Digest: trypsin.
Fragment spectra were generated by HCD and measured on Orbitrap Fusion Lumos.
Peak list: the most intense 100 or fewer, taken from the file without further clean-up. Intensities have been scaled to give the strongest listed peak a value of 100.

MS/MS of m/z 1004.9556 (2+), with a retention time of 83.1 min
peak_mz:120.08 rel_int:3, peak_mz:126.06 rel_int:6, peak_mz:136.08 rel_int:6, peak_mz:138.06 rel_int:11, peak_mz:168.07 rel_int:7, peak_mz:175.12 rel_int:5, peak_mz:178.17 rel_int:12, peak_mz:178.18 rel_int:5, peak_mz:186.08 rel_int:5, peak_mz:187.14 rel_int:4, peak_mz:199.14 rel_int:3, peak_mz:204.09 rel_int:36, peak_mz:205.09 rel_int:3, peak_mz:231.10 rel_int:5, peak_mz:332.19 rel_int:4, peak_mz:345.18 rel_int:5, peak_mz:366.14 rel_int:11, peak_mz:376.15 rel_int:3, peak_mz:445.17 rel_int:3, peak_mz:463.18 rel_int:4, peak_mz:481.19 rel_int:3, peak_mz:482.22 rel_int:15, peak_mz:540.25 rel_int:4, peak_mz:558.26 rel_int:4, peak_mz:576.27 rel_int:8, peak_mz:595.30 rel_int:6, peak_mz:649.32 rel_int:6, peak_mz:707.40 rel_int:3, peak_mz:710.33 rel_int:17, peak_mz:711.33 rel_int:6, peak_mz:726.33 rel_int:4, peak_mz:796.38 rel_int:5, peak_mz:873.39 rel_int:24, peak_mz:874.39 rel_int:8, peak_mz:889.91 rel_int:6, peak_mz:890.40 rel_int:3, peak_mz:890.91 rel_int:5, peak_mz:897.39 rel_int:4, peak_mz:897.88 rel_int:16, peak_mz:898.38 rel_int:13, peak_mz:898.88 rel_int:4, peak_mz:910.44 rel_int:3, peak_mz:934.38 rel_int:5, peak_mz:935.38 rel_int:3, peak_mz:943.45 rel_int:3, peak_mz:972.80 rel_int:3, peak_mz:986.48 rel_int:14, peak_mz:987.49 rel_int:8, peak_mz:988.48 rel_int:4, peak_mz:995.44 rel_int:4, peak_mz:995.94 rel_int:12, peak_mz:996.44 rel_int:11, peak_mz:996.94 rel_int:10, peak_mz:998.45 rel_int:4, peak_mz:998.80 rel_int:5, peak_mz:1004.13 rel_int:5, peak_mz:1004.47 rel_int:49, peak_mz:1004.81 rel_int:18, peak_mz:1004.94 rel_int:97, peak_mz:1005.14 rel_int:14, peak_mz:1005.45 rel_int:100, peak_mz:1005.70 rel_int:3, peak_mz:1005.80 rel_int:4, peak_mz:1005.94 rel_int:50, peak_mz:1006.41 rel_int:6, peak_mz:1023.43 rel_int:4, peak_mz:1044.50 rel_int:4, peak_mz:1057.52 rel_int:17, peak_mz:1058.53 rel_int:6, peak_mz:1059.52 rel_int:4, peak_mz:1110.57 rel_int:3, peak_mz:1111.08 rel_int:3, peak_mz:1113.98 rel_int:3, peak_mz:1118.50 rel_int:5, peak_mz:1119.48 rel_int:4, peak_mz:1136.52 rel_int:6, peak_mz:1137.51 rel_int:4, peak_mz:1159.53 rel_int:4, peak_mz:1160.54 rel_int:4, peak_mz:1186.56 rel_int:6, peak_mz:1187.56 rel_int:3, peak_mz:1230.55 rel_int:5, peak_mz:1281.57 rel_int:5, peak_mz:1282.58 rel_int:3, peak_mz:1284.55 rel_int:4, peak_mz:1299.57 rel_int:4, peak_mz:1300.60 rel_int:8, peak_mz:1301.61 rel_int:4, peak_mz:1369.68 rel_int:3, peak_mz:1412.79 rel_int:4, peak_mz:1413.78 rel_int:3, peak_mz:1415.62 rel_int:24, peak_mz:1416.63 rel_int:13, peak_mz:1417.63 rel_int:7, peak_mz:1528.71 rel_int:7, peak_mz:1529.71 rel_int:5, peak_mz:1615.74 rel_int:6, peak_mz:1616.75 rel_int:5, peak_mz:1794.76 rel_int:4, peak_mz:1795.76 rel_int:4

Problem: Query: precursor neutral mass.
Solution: First m/z − 1.00728, then × 2: 2007.897 Da.

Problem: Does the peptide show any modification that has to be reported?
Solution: Yes. Mods: carbamidomethylation on C14.

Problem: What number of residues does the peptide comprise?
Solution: 16 residues.

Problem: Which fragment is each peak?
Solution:
y1: 175.12
y3: 482.22
y4: 595.30
y5: 710.33
y6: 873.39
y7: 986.48
y8: 1057.52
y9: 1186.56
y10: 1300.60
y11: 1415.62
y12: 1528.71
y13: 1615.74
y14²⁺: 889.91
b2: 231.10
b4: 481.19
b9: 1023.43
b10: 1136.52
b11: 1299.57
b3-H2O: 376.15
b4-H2O: 463.18
b5-H2O: 576.27
b8-H2O: 934.38
b10-H2O: 1118.50
b10-NH3: 1119.48
b11-H2O: 1281.57
prec-H2O²⁺: 995.94
immonium F: 120.08
immonium Y: 136.08
y5 M+1: 711.33
y6 M+1: 874.39
y14²⁺ M+1: 890.40
y14²⁺ M+2: 890.91
b8-H2O M+1: 935.38
y7 M+1: 987.49
prec-H2O²⁺ M+1: 996.44
prec-H2O²⁺ M+2: 996.94
y8 M+1: 1058.53
y8 M+2: 1059.52
y9 M+1: 1187.56
b11-H2O M+1: 1282.58
y10 M+1: 1301.61
y11 M+1: 1416.63
y11 M+2: 1417.63
y12 M+1: 1529.71
y13 M+1: 1616.75

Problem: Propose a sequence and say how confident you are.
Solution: {"ETYSIDNEALYDIC(cam)FR": "99%"}

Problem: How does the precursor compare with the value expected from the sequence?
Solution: The theoretical value, m/z 1004.9515, yields a relative error of +4.1 ppm.